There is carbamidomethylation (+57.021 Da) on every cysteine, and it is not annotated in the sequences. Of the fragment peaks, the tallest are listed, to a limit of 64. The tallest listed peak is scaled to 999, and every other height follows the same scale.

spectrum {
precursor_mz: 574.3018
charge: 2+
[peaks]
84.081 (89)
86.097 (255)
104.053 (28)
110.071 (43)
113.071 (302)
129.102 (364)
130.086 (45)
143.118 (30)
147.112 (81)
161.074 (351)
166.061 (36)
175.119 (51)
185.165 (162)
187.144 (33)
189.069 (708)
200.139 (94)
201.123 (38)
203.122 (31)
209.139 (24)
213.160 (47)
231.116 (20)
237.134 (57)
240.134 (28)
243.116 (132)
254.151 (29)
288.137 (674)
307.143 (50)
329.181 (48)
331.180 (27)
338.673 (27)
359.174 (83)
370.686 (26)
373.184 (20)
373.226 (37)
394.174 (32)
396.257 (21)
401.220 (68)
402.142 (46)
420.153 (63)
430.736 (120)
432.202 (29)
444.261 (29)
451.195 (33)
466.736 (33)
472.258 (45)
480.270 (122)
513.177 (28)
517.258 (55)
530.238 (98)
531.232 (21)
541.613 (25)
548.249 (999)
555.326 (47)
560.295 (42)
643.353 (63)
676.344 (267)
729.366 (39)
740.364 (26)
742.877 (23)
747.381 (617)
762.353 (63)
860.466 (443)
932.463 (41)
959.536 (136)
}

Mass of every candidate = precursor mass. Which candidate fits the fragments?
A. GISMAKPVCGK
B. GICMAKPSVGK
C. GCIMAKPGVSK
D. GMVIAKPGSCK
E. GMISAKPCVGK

Choice D, GMVIAKPGSCK. Matching the b and y ions to the spectrum gives 2 for A, 1 for B, 1 for C, 16 for D and 5 for E.

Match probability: 99%
Marked peaks:
ion	m/z
y1	147.112
y2	307.143
y3	394.174
y4	451.195
y5	548.249
y6	676.344
y6 2+	338.673
y7	747.381
y8	860.466
y8 2+	430.736
y9	959.536
y9 2+	480.270
b2	189.069
b3	288.137
b4	401.220
b5	472.258
y1-H2O	129.102
y1-NH3	130.086
y5-H2O	530.238
y7-H2O	729.366
a2	161.074
a4	373.226
a5	444.261
int. VI-CO	185.165
int. AK	200.139
int. MV-CO	203.122
int. VI	213.160
int. MV	231.116
int. PGSC	402.142
Imm-K-NH3	84.081
Imm-L/I	86.097
Imm-M	104.053
y5-H2O isotope	531.232